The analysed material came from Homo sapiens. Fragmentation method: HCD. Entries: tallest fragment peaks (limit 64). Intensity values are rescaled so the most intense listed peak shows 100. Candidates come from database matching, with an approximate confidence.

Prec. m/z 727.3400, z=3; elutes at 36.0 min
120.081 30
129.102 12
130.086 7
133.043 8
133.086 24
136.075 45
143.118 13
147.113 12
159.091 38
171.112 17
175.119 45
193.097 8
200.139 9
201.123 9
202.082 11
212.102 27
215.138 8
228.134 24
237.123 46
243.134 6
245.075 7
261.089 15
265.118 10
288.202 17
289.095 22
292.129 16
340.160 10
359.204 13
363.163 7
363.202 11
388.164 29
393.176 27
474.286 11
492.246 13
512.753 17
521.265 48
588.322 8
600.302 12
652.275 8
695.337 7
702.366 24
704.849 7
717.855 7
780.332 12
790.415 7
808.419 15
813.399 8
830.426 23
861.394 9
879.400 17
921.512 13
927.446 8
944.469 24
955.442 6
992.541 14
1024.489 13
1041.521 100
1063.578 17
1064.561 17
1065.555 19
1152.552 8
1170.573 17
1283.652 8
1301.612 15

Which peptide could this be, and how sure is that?
#1 TYQVC(+57.02)QVMEPNQNNWLR - 0.99

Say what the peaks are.
* 1041.521 = y8+
* 521.265 = y8++
* 237.123 = a2+
* 136.075 = Imm-Y
* 175.119 = y1+
* 159.091 = Imm-W
* 388.164 = internal QVC(+57.02)
* 212.102 = internal PN
* 393.176 = b3+
* 944.469 = y7+
* 228.134 = internal QV
* 702.366 = y5+
* 830.426 = y6+
* 289.095 = internal C(+57.02)Q
* 288.202 = y2+
* 512.753 = y8-NH3++
* 1170.573 = y9+
* 879.400 = b7+
* 292.129 = internal YQ
* 1301.612 = y10+
* 261.089 = internal ME
* 1024.489 = y8-NH3+
* 492.246 = b4+
* 780.332 = b6+
* 474.286 = y3+
* 265.118 = b2+
* 340.160 = internal PNQ
* 861.394 = b7-H2O+
* 200.139 = internal QV-CO
* 927.446 = y7-NH3+
* 588.322 = y4+
* 1152.552 = y9-H2O+
* 133.043 = Imm-C(cam)
* 813.399 = y6-NH3+
* 652.275 = b5+